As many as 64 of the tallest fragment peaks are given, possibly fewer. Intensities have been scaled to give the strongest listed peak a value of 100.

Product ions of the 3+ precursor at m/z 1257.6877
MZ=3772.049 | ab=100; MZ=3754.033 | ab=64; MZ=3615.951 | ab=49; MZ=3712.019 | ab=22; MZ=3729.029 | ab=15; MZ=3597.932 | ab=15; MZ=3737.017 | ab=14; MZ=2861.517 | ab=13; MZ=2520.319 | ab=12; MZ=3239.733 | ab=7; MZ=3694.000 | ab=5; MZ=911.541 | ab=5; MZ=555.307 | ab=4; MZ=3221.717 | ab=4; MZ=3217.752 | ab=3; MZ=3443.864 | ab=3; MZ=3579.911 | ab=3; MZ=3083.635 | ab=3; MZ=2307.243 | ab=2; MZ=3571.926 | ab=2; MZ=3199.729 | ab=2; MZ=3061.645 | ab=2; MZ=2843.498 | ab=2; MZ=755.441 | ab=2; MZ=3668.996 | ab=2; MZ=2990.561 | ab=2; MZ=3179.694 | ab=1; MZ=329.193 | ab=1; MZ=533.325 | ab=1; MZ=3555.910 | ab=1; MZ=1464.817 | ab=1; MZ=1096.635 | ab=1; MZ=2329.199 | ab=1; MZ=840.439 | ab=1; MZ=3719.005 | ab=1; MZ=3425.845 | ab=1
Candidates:
* (tmtpro)-IDGVEQLNNILVIGMTNRPDLIDEALLRPGR plus a sodium ion in place of a proton (+21.982 Da), site not determined	uncertain
Precursor neutral mass: 3770.041 Da
Annotation: {"y3": 329.193, "b2": 533.325, "b5": 840.439, "y8": 911.541, "y13": 1464.817, "b18": 2307.243, "b23-NH3": 2843.498, "y29-NH3": 3221.717, "b28-NH3": 3425.845, "b30-NH3": 3579.911}

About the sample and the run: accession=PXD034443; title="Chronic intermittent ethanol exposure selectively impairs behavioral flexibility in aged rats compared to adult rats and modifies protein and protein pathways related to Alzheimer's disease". Organism: Rattus norvegicus. Sample details: material: hippocampus; time: aged (70 weeks old at start); tmt mix: ethanol gavage and water gavage rats; fraction: 12. Enzyme: trypsin. The data come from Q Exactive HF.